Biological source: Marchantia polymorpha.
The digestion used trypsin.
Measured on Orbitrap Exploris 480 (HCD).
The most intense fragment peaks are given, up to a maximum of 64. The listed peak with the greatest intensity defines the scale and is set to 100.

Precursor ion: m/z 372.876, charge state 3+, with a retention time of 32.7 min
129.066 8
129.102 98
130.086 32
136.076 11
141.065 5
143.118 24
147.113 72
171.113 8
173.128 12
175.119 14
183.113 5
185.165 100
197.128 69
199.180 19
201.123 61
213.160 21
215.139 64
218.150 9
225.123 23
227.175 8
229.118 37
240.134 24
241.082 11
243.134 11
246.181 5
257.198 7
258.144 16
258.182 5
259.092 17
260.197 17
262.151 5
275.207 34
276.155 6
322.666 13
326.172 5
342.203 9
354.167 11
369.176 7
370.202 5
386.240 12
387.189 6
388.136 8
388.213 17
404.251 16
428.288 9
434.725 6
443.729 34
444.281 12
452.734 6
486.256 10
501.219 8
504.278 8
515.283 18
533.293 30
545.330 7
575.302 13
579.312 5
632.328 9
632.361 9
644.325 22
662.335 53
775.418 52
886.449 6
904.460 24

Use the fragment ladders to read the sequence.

The neutral mass is 1115.606 Da for the 3+ precursor at m/z 372.876.

y series, reading in from the C-terminus, initial value water plus a proton (19.018):
y1 147.113: +128.095 = K
y2 275.207: +128.094 = K
y3 404.251: +129.044 = E
y4 533.293: +129.042 = E
y5 662.335: +129.042 = E
y6 775.418: +113.083 = L/I
y7 904.460: +129.042 = E
From the last y ion to the intact peptide (MH+): 212.15 = maybe L/I + V; order not shown

The b series is read from the N-terminus and starts from a proton (1.007):
b2 213.160: +212.153 = maybe L/I + V; order not shown
b3 342.203: +129.043 = E

Partial sequence: <212.153>ELEEEKK. L is written for L/I.

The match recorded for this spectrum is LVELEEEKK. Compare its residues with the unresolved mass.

212.153 = LV (calculated 212.152)
Total: 1115.607 Da calculated, 1115.606 Da from the precursor.

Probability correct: 99%
Peak labels: 129.102 (y1-H2O), 130.086 (y1-NH3), 147.113 (y1), 185.165 (a2), 201.123 (int. VE-CO), 213.160 (b2), 215.139 (int. EL-CO), 225.123 (int. EL-H2O), 229.118 (int. VE), 241.082 (int. EE-H2O), 243.134 (int. EL), 257.198 (y2-H2O), 258.144 (y4-H2O++), 258.182 (y2-NH3), 259.092 (int. EE), 275.207 (y2), 322.666 (y5-H2O++), 342.203 (b3), 369.176 (int. EEK-H2O), 386.240 (y3-H2O), 387.189 (int. EEK), 388.136 (int. EEE), 388.213 (y6++), 404.251 (y3), 443.729 (y7-H2O++), 452.734 (y7++), 501.219 (int. ELEE), 515.283 (y4-H2O), 533.293 (y4), 644.325 (y5-H2O), 662.335 (y5), 775.418 (y6), 886.449 (y7-H2O), 904.460 (y7)